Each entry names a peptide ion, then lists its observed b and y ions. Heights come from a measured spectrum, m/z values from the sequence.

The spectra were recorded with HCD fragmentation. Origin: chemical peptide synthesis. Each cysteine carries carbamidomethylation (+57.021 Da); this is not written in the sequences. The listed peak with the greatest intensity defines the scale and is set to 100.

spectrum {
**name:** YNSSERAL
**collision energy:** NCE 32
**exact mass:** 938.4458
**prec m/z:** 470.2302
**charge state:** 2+
(132.102 m/z, 4) (y1)
(203.139 m/z, 2) (y2)
(278.114 m/z, 17) (b2)
(359.240 m/z, 9) (y3)
(365.146 m/z, 2) (b3)
(488.283 m/z, 15) (y4)
(575.315 m/z, 25) (y5)
(662.347 m/z, 100) (y6)
(776.390 m/z, 54) (y7)
}

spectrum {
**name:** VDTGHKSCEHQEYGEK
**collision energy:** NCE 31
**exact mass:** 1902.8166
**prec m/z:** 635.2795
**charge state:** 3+
(147.113 m/z, 56) (y1)
(215.103 m/z, 65) (b2)
(333.177 m/z, 9) (y3)
(445.704 m/z, 32) (y7++)
(496.240 m/z, 32) (y4)
(510.231 m/z, 24) (b5)
(576.249 m/z, 35) (b10++)
(590.240 m/z, 6) (y9++)
(625.283 m/z, 26) (y5)
(633.756 m/z, 47) (y10++)
(638.326 m/z, 6) (b6)
(640.278 m/z, 24) (b11++)
(697.804 m/z, 53) (y11++)
(704.799 m/z, 35) (b12++)
(753.341 m/z, 38) (y6)
(766.333 m/z, 35) (y12++)
(786.331 m/z, 29) (b13++)
(794.844 m/z, 53) (y13++)
(814.842 m/z, 32) (b14++)
(845.368 m/z, 100) (y14++)
(879.363 m/z, 56) (b15++)
(890.400 m/z, 18) (y7)
(902.881 m/z, 94) (y15++)
(1014.431 m/z, 9) (b9)
(1266.505 m/z, 18) (y10)
}

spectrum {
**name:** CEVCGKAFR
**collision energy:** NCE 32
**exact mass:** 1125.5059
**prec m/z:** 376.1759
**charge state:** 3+
(175.119 m/z, 31) (y1)
(289.674 m/z, 13) (y5++)
(290.081 m/z, 11) (b2)
(322.187 m/z, 21) (y2)
(369.689 m/z, 100) (y6++)
(389.149 m/z, 3) (b3)
(393.224 m/z, 69) (y3)
(419.224 m/z, 25) (y7++)
(483.745 m/z, 3) (y8++)
(521.319 m/z, 16) (y4)
(578.341 m/z, 69) (y5)
(738.372 m/z, 44) (y6)
}

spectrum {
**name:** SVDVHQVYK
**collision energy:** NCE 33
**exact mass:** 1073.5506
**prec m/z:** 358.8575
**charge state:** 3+
(147.113 m/z, 64) (y1)
(187.108 m/z, 100) (b2)
(302.135 m/z, 2) (b3)
(310.176 m/z, 45) (y2)
(337.685 m/z, 62) (y5++)
(387.219 m/z, 12) (y6++)
(409.245 m/z, 14) (y3)
(444.732 m/z, 10) (y7++)
(494.267 m/z, 1) (y8++)
(537.303 m/z, 20) (y4)
(674.362 m/z, 31) (y5)
(773.430 m/z, 3) (y6)
(888.457 m/z, 4) (y7)
}

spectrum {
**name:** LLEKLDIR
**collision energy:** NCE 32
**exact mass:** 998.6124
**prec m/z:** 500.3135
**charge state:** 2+
(175.119 m/z, 10) (y1)
(227.175 m/z, 20) (b2)
(288.203 m/z, 100) (y2)
(322.708 m/z, 6) (y5++)
(356.218 m/z, 3) (b3)
(387.229 m/z, 5) (y6++)
(403.230 m/z, 8) (y3)
(443.771 m/z, 17) (y7++)
(484.313 m/z, 2) (b4)
(516.314 m/z, 18) (y4)
(597.397 m/z, 3) (b5)
(644.409 m/z, 28) (y5)
(712.424 m/z, 18) (b6)
(773.452 m/z, 58) (y6)
(886.536 m/z, 10) (y7)
}

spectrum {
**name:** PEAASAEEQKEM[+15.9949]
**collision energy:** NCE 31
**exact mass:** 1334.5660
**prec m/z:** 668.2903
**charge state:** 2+
(166.053 m/z, 11) (y1)
(227.103 m/z, 100) (b2)
(295.096 m/z, 42) (y2)
(298.140 m/z, 86) (b3)
(369.177 m/z, 45) (b4)
(423.191 m/z, 28) (y3)
(456.209 m/z, 18) (b5)
(521.246 m/z, 18) (b10++)
(527.246 m/z, 34) (b6)
(551.249 m/z, 18) (y4)
(585.767 m/z, 17) (b11++)
(619.764 m/z, 3) (y11++)
(656.289 m/z, 25) (b7)
(680.292 m/z, 47) (y5)
(785.331 m/z, 15) (b8)
(809.335 m/z, 62) (y6)
(880.372 m/z, 31) (y7)
(967.404 m/z, 53) (y8)
(1038.441 m/z, 29) (y9)
(1041.485 m/z, 22) (b10)
(1109.478 m/z, 54) (y10)
(1170.527 m/z, 5) (b11)
(1238.521 m/z, 37) (y11)
}